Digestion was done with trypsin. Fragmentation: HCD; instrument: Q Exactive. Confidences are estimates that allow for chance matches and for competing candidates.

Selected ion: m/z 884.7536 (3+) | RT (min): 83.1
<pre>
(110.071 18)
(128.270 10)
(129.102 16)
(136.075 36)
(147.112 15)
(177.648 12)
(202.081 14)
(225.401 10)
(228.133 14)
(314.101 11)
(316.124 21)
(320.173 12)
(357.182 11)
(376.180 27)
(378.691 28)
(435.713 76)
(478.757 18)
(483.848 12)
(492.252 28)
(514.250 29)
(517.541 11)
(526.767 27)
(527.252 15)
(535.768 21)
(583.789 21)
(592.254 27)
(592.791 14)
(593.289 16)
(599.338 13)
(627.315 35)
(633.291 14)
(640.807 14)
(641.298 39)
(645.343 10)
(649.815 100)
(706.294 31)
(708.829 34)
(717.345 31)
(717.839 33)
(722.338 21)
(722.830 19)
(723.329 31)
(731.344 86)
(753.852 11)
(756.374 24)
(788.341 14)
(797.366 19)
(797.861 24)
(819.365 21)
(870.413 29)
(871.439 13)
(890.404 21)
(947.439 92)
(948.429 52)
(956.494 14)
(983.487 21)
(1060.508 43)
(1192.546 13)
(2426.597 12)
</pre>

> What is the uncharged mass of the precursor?
The expression (m/z − 1.00728) × 3 evaluates to 2651.239 Da.

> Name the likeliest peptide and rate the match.
YRGHLQ(deam)NISNNYMIGAINSENDK (95%)

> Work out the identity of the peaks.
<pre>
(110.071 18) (imm. H)
(128.270 10) (?)
(129.102 16) (y1-H2O)
(136.075 36) (imm. Y)
(147.112 15) (y1)
(177.648 12) (?)
(202.081 14) (internal SN)
(225.401 10) (?)
(228.133 14) (internal NI)
(314.101 11) (?)
(316.124 21) (internal SNN)
(320.173 12) (b2)
(357.182 11) (?)
(376.180 27) (y3)
(378.691 28) (b6++)
(435.713 76) (b7++)
(478.757 18) (?)
(483.848 12) (?)
(492.252 28) (b8++)
(514.250 29) (b4)
(517.541 11) (?)
(526.767 27) (b9-H2O++)
(527.252 15) (b9-NH3++)
(535.768 21) (b9++)
(583.789 21) (b10-H2O++)
(592.254 27) (y5)
(592.791 14) (b10++)
(593.289 16) (b10++ iso1)
(599.338 13) (?)
(627.315 35) (?)
(633.291 14) (?)
(640.807 14) (b11-H2O++)
(641.298 39) (b11-NH3++)
(645.343 10) (?)
(649.815 100) (b11++)
(706.294 31) (y6)
(708.829 34) (?)
(717.345 31) (?)
(717.839 33) (?)
(722.338 21) (b12-H2O++)
(722.830 19) (b12-NH3++)
(723.329 31) (b12-NH3++ iso1)
(731.344 86) (b12++)
(753.852 11) (?)
(756.374 24) (b6)
(788.341 14) (b13-NH3++)
(797.366 19) (?)
(797.861 24) (?)
(819.365 21) (?)
(870.413 29) (b7)
(871.439 13) (?)
(890.404 21) (y8)
(947.439 92) (y9)
(948.429 52) (?)
(956.494 14) (?)
(983.487 21) (b8)
(1060.508 43) (y10)
(1192.546 13) (?)
(2426.597 12) (?)
</pre>

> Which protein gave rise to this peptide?
Aconitate hydratase, mitochondrial (DASC09_030410, A0AAV5QMB7, Saccharomycopsis crataegensis), residues 608 to 630.